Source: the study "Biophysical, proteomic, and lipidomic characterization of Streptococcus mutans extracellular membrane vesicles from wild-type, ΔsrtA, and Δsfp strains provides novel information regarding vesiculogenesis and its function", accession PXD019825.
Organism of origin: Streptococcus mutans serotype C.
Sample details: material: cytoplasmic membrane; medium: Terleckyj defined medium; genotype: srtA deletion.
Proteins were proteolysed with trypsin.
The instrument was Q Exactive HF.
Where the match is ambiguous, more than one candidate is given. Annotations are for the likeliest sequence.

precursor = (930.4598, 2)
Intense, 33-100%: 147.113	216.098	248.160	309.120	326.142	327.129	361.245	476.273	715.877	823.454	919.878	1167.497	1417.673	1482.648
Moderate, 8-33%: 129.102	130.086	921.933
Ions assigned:
m/z 147.113: y1
m/z 248.160: y2
m/z 361.245: y3
m/z 476.273: y4
m/z 823.454: y7
m/z 216.098: b2
m/z 129.102: y1-H2O
m/z 130.086: y1-NH3
m/z 326.142: b3-H2O
m/z 327.129: b3-NH3
m/z 1167.497: b10-NH3
m/z 1482.648: b13-NH3
Candidates, best first: {"QSQVENDHVFSIDLTK": "very likely, 90%"}
Modifications: none
Chemical formula: C80H126N22O29
Calculated monoisotopic mass: 1858.9061 Da
Precursor mass error: -0.6 ppm
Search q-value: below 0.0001
From protein: Aminopeptidase (pepC, A0AAX1K125)
Organism: Streptococcus mutans
Stretches of unproven order: Q1-S2, Q3-V9, F10-I12